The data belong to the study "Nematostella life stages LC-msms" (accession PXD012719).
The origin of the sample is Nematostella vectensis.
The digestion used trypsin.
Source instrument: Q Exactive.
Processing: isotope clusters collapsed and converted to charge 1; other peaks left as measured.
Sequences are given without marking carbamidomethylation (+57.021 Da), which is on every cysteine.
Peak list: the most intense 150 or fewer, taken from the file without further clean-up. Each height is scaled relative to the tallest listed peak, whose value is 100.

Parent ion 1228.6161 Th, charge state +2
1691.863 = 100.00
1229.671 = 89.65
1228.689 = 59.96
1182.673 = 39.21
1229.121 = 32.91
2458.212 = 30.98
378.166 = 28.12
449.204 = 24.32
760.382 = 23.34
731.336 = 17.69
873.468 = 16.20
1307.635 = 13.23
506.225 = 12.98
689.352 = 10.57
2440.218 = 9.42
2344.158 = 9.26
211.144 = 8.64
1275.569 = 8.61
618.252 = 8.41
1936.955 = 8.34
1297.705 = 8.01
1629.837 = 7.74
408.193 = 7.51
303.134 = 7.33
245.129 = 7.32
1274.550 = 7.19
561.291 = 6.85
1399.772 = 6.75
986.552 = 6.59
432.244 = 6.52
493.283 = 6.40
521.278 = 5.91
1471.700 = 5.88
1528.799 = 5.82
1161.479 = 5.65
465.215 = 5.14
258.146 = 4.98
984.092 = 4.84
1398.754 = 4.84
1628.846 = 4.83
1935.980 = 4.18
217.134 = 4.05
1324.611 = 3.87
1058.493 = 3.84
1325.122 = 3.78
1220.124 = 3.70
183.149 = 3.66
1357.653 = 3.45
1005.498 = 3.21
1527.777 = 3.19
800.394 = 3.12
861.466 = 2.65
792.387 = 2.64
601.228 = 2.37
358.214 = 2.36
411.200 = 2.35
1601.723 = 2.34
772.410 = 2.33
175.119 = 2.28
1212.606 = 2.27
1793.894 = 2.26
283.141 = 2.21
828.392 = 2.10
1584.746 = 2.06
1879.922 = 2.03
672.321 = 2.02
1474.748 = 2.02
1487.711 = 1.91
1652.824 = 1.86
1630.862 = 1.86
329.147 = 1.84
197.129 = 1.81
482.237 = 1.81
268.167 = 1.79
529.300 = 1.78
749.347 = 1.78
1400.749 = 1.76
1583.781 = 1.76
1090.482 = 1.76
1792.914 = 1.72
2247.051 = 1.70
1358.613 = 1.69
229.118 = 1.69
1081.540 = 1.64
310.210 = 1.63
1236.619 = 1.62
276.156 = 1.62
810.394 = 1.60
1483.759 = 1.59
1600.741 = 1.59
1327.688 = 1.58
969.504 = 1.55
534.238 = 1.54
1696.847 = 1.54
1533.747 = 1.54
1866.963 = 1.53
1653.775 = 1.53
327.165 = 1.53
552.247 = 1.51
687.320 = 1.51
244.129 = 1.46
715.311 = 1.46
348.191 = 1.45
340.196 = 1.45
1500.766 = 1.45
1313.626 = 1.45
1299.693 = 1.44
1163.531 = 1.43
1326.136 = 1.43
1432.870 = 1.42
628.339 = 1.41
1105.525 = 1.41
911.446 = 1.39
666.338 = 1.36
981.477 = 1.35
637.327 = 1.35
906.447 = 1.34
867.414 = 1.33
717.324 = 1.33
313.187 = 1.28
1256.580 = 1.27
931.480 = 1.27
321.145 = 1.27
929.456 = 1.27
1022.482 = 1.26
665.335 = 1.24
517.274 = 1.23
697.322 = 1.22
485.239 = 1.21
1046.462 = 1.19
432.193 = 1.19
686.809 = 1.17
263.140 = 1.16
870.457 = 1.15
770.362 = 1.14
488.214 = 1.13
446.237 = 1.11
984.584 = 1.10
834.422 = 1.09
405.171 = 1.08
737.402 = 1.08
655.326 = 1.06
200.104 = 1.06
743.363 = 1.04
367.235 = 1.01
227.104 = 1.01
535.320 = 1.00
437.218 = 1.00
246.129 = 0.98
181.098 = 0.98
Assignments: 276.16 = y2 +EK, 432.24 = y4 +GV, 561.29 = y5 +E, 689.35 = y6 +Q, 760.38 = y7 +A, 873.47 = y8 +I, 986.55 = y9 +I, 1182.67 = y11 +PV, 1297.71 = y12 +D, 1398.75 = y13 +T, 1527.78 = y14 +E, 1628.85 = y15 +T, 1935.98 = y18 +GSY, 211.14 = b2 +IP, 358.21 = b3 +F, 521.28 = b4 +Y, 665.34 = b6 +GS, 828.39 = b7 +Y, 929.46 = b8 +T, 1058.49 = b9 +E, 1274.55 = b11 +TD, 1583.78 = b14 +PVI, 1696.85 = b15 +I, 258.15 = y2-18, 672.32 = y6-17, 743.36 = y7-17, 340.20 = b3-18, 810.39 = b7-18, 911.45 = b8-18, 183.15 = a2, 493.28 = a4, 1220.12 = p-17^2, 313.19 = internal IAQ, 329.15 = internal AQE, 408.19 = internal PFY, 465.22 = internal PFYG, 552.25 = internal PFYGS, 715.31 = internal PFYGSY, 1629.84 = y15 isotope
Best hit: IPFYGSYTETDPVIIAQEGVEK
ID confidence: 0.99
Modifications: none; Monoisotopic mass: 2455.2159 Da; Share of listed intensity explained: 26%; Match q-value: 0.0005; Stretches of unproven order: I1-P2, G5-S6, P12-V13, G19-V20, E21-K22